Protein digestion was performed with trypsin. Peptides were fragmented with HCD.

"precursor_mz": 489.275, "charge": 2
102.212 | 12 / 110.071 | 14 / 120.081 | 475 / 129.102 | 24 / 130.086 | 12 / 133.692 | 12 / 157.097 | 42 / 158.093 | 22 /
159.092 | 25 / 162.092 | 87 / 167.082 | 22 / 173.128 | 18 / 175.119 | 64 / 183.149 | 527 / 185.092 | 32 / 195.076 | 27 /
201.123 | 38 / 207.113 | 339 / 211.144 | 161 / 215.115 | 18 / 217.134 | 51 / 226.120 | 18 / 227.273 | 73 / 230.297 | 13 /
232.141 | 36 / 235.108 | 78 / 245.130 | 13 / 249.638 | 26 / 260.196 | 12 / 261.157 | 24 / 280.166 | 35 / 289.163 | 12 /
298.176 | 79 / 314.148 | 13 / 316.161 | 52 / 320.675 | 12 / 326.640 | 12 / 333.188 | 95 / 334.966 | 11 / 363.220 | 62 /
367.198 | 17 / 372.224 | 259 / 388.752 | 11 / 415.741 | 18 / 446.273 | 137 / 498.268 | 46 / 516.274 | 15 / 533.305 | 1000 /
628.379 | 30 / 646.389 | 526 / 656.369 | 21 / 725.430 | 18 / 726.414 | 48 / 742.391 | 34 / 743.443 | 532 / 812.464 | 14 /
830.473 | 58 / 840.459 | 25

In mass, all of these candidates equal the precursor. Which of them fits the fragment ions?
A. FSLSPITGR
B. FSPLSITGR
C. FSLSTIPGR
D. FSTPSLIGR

The answer is B. Match counts for b and y ions: 9 for A, 11 for B, 7 for C and 7 for D.

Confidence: 99%
Fragment ions:
533.305 → y5
743.443 → y7
183.149 → internal PL-CO
646.389 → y6
120.081 → imm F
207.113 → a2
372.224 → y7^2
211.144 → internal PL
446.273 → y4
333.188 → y3
298.176 → internal SPL
235.108 → b2
175.119 → y1
363.220 → y7-H2O^2
830.473 → y8
316.161 → y3-NH3
726.414 → y7-NH3
157.097 → internal SP-CO
201.123 → internal LS
232.141 → y2
280.166 → internal SPL-H2O
185.092 → internal SP
628.379 → y6-H2O
158.093 → y1-NH3
167.082 → internal SP-H2O
415.741 → y8^2
173.128 → internal LS-CO
725.430 → y7-H2O
215.115 → y2-NH3
516.274 → y5-NH3
812.464 → y8-H2O
314.148 → b3-H2O